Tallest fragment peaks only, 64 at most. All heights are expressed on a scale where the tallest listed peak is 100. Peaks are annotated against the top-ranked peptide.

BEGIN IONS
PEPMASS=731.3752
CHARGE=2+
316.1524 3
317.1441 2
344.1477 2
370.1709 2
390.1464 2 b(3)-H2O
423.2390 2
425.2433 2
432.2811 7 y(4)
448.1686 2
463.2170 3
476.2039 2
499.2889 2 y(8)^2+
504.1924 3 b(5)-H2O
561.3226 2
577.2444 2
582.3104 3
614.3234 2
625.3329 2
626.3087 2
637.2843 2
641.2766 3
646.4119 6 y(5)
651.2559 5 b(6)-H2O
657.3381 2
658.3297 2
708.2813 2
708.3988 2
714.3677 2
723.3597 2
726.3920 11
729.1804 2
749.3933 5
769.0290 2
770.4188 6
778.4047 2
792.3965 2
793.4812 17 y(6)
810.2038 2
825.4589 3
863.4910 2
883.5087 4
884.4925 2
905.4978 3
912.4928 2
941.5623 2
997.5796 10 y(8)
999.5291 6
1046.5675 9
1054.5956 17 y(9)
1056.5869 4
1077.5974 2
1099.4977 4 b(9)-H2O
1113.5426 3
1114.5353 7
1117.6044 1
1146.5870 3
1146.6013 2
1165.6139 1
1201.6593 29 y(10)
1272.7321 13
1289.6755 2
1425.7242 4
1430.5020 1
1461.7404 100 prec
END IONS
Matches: {"EMFGGFFK(hib)SVVK": "90%"}
Mods: hydroxyisobutyrylation on K8; Molecular formula: C70H104N14O18S; Calculated monoisotopic mass: 1460.7374 Da; Cleavages seen: 6 of 11; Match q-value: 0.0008; Measured neutral mass: 1460.736 Da

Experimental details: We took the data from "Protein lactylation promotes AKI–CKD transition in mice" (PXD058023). In terms of species, the sample is from Mus musculus. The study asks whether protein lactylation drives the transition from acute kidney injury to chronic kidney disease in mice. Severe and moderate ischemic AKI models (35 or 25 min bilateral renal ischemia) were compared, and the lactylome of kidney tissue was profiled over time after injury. Sample details: material: kidney. Proteins were proteolysed with trypsin. Mass spectrometer: timsTOF Pro. Fragments with a clear isotope pattern were recalculated as singly charged ions.